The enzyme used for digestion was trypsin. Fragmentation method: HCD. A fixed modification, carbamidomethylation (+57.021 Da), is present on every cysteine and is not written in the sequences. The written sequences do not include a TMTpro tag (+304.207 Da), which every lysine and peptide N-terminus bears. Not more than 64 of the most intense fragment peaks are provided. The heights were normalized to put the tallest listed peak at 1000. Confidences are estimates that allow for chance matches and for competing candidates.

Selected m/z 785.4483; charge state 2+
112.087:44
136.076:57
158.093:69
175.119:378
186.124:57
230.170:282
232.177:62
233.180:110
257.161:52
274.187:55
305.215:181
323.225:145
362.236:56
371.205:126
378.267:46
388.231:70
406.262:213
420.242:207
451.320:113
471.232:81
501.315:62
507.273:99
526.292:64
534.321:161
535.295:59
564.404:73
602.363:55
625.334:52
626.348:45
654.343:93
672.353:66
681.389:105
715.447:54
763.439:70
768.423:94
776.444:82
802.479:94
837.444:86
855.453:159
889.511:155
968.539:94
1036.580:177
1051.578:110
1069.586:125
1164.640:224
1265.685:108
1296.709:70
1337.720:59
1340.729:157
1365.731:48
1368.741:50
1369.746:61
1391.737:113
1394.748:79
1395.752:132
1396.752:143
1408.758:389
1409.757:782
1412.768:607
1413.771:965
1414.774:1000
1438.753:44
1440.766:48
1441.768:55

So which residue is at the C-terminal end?
Arginine (R)

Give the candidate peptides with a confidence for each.
- TQFSSLTINVR | secure, 99%

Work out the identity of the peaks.
112.087 (imm(R-NH3)); 158.093 (y(1)-NH3); 175.119 (y(1)); 257.161 (y(2)-NH3); 274.187 (y(2)); 305.215 (tag ion); 371.205 (y(3)-NH3); 378.267 (a(1)); 388.231 (y(3)); 406.262 (b(1)); 501.315 (y(4)); 534.321 (b(2)); 602.363 (y(5)); 681.389 (b(3)); 715.447 (y(6)); 768.423 (b(4)); 776.444 (precursor-H2O^2); 802.479 (y(7)); 837.444 (b(5)-H2O); 855.453 (b(5)); 889.511 (y(8)); 968.539 (b(6)); 1036.580 (y(9)); 1051.578 (b(7)-H2O); 1069.586 (b(7)); 1164.640 (y(10)); 1296.709 (b(9))

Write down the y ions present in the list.
y1, y2, y3, y4, y5, y6, y7, y8, y9 and y10.

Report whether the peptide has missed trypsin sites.
Zero missed sites.

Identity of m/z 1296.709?
Peak at m/z 1296.709, assigned b(9): the first 9 residues (TQFSSLTIN), charge 1+.